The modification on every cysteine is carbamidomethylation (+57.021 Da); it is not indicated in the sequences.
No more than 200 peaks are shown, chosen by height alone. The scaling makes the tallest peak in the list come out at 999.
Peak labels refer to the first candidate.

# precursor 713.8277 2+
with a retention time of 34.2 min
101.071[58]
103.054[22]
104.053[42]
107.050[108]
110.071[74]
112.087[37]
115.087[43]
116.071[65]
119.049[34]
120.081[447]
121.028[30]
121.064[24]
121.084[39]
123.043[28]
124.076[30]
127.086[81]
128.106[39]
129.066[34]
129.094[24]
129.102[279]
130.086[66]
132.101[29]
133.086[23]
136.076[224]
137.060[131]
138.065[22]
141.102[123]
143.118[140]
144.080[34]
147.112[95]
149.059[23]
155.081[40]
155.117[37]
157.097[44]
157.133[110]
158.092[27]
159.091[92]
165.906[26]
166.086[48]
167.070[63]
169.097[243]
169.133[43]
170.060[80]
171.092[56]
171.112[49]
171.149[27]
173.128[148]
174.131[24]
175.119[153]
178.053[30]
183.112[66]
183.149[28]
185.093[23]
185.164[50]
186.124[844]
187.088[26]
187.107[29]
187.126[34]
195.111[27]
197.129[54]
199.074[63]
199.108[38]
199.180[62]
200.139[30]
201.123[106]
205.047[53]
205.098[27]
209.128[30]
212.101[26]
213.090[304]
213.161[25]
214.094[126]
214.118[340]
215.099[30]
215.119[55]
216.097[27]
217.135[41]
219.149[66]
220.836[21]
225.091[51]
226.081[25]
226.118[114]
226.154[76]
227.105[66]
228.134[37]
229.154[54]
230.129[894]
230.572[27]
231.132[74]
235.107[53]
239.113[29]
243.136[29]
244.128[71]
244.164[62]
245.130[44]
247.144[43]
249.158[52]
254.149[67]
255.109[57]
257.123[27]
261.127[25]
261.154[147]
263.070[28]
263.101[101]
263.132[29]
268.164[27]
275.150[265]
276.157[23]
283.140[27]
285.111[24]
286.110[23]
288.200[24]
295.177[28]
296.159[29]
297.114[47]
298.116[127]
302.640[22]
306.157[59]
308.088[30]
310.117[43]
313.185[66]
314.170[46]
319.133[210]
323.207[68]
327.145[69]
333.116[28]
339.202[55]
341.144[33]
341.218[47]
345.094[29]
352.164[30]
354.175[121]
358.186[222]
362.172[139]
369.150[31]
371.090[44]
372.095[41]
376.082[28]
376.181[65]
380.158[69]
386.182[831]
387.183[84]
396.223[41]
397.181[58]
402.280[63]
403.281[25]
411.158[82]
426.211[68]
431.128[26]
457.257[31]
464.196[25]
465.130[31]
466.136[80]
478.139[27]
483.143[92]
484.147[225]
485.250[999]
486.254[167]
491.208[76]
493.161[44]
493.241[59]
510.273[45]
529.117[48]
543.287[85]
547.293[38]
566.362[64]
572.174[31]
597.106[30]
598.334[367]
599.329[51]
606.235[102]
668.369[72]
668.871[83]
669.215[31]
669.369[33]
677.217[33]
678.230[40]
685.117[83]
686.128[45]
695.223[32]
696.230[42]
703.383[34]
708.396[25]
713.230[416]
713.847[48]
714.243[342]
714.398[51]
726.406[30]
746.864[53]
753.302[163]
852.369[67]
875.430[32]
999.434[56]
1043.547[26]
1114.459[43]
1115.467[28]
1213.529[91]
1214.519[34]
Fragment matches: 120.081 imm. F; 121.084 imm. F isotope; 129.102 y1-H2O; 130.086 y1-NH3; 147.112 y1; 186.124 a2; 187.126 a2 isotope; 214.118 b2; 215.119 b2 isotope; 244.128 y2-NH3; 261.154 y2; 295.177 b3-H2O; 296.159 b3-NH3; 313.185 b3; 314.170 internal-VVD; 362.172 internal-VDF; 376.181 y3; 491.208 y4; 606.235 y5; 753.302 y6; 852.369 y7; 999.434 y8; 1114.459 y9; 1115.467 y9 isotope; 1213.529 y10
Proposed sequence: NVVDFVFDDDNK - 99%
PTMs: none; Share of listed intensity explained: 20%; Bonds covered: 10 of 11; Source protein: Rab GDP dissociation inhibitor (rabGDI, Q26001); Protein positions: 262-273; Neutral mass: 1425.641 Da

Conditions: Organism of origin: Plasmodium falciparum D10. Experimental condition: strain: D10; material: asexual erythrocytic stage parasites (saponin-isolated); treatment: anti-HA immunoprecipitation; medium: RPMI1640-albumax in human erythrocytes; time: asynchronous culture; extract: anti-HA immunoprecipitate, in-gel trypsin digest. The peptides come from proteins digested with trypsin. Acquisition details: instrument Q Exactive HF, fragmentation HCD.